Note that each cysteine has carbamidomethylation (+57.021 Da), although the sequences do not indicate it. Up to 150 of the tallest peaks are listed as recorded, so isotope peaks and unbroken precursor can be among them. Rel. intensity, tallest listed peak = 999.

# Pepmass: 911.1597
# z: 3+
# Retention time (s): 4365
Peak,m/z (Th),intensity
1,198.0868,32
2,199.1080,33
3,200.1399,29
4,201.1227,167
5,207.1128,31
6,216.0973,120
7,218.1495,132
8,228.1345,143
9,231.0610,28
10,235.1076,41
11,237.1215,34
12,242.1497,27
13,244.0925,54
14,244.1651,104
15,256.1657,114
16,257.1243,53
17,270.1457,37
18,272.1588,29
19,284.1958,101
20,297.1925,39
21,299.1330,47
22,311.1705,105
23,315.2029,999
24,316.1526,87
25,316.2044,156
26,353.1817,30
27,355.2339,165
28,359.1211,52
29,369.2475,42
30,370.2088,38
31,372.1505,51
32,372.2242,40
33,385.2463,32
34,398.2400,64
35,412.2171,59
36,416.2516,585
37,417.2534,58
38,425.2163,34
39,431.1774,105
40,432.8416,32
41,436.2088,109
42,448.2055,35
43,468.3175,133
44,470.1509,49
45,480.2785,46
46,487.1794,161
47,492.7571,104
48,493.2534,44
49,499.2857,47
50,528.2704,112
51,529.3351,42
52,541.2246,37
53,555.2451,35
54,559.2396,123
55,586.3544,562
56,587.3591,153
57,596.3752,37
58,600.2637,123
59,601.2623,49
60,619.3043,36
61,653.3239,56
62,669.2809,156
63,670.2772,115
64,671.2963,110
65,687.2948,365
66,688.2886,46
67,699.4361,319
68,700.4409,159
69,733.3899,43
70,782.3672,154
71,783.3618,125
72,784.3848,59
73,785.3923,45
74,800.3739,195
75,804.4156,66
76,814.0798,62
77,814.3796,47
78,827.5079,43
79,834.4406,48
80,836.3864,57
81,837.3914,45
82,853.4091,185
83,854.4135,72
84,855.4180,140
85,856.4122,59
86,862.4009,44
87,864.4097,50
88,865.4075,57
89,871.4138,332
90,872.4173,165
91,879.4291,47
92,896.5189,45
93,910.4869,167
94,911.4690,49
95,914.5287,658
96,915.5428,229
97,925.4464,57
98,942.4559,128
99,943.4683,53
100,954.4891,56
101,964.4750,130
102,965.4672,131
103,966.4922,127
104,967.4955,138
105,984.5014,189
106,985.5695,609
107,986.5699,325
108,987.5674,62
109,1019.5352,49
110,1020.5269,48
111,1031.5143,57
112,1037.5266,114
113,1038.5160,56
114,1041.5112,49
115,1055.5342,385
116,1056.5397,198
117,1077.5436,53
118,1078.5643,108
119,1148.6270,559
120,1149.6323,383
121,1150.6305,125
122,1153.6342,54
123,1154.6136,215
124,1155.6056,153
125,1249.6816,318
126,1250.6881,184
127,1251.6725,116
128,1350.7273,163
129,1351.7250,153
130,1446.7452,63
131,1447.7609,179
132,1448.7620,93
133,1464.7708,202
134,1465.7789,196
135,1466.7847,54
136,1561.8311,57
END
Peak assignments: 315.2029 (y3); 914.5287 (y9); 985.5695 (y10); 416.2516 (y4); 586.3544 (y6); 1148.6270 (y11); 1055.5342 (b10); 1149.6323 (y11 iso1); 687.2948 (b6); 871.4138 (b8); 986.5699 (y10 iso1); 699.4361 (y7); 1249.6816 (y12); 1154.6136 (b11); 1464.7708 (y14); 1056.5397 (b10 iso1); 1465.7789 (y14 iso1); 800.3739 (b7); 984.5014 (b9); 853.4091 (b8-H2O); 1250.6881 (y12 iso1); 1447.7609 (y14-NH3); 201.1227 (b2); 872.4173 (b8 iso1); 355.2339 (int. ALAV); 1350.7273 (y13); 487.1794 (int. DDQQ); 700.4409 (y7 iso1); 316.2044 (y3 iso1); 669.2809 (b6-H2O); 782.3672 (b7-H2O); 587.3591 (y6 iso1); 1351.7250 (y13 iso1); 228.1345 (int. IN); 967.4955 (b9-H2O iso1); 218.1495 (y2); 966.4922 (b9-H2O); 1150.6305 (y11 iso2); 559.2396 (b5); 216.0973 (int. NT); 256.1657 (y5-H2O(2+)); 1037.5266 (b10-H2O); 431.1774 (b4); 284.1958 (int. LAV); 1448.7620 (y14-NH3 iso1); 316.1526 (b3); 854.4135 (b8-H2O iso1); 398.2400 (y4-H2O); 1446.7452 (y14-H2O); 987.5674 (y10 iso2); 417.2534 (y4 iso1); 1038.5160 (b10-NH3); 244.0925 (int. DQ); 1466.7847 (y14 iso2); 257.1243 (int. QQ); 359.1211 (int. DDQ); 372.1505 (int. DQQ); 896.5189 (y9-H2O); 827.5079 (y8); 529.3351 (y5); 369.2475 (int. IALA); 235.1076 (int. YA); 297.1925 (y3-H2O); 370.2088 (int. QQI); 270.1457 (int. TPA); 541.2246 (b5-H2O); 199.1080 (int. TP); 385.2463 (int. IGLT); 198.0868 (int. NT-H2O); 207.1128 (int. YA-CO); 200.1399 (y2-H2O); 272.1588 (int. GLT); 231.0610 (int. DD); 242.1497 (int. QI)
Call: SLDDQQIALAVINTTYASQIGLTPAK (secure)
Molecular formula: C120H199N31O41 | Theoretical neutral mass: 2730.4440 Da | Intensity explained: 74% | Backbone bonds with an ion: 23 of 25 | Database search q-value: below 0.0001 | Order not fixed by the main ion series: S1-L2, A25-K26

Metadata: The proteins had been digested by trypsin. Note that the data were acquired on Q Exactive HF with HCD fragmentation.